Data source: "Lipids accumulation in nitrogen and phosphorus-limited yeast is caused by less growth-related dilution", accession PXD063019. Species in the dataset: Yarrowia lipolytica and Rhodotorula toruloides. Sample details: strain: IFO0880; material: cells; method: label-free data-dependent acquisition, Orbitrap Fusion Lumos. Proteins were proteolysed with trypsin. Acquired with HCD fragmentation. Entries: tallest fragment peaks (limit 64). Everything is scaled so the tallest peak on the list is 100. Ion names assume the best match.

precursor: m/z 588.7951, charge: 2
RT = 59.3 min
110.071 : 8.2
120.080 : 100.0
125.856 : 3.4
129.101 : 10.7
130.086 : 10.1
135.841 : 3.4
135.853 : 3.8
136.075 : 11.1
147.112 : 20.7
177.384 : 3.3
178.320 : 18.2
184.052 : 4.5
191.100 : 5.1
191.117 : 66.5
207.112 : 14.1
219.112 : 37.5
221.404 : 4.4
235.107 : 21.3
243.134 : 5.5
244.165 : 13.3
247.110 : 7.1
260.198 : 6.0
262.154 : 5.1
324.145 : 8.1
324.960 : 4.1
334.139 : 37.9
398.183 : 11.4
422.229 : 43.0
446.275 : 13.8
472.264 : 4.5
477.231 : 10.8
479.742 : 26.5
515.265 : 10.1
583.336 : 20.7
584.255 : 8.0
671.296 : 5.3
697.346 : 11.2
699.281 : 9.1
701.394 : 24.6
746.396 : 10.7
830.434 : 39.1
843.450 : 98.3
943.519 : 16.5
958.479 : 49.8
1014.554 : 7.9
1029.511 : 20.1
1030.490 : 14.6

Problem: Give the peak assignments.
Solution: y(1) +K at 147.112, y(2) +L at 260.198, y(3) +W at 446.275, y(4) +H at 583.336, y(5) +Y at 746.396, y(6) +P at 843.450, y(6)^2+ at 422.229, y(7) +D at 958.479, y(7)^2+ at 479.742, y(8) +A at 1029.511, y(8)^2+ at 515.265, b(2) +FA at 219.112, b(3) +D at 334.139, b(8) at 1030.490, y(1)-H2O at 129.101, y(1)-NH3 at 130.086, a(2) at 191.117, int(HW) at 324.145, int(PYH) at 398.183, int(PYHWL) at 697.346, imm H at 110.071, imm F at 120.080, imm Y at 136.075

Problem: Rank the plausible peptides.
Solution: FADPYHWLK
Assignment confidence: 99%
Further peaks fit a co-eluting peptide: YAIEILNEGR (2+, m/z 589.31): b(2) at 235.107, b(4) at 477.231, y(6) at 701.394, y(7) at 830.434, y(8) at 943.519, y(9) at 1014.554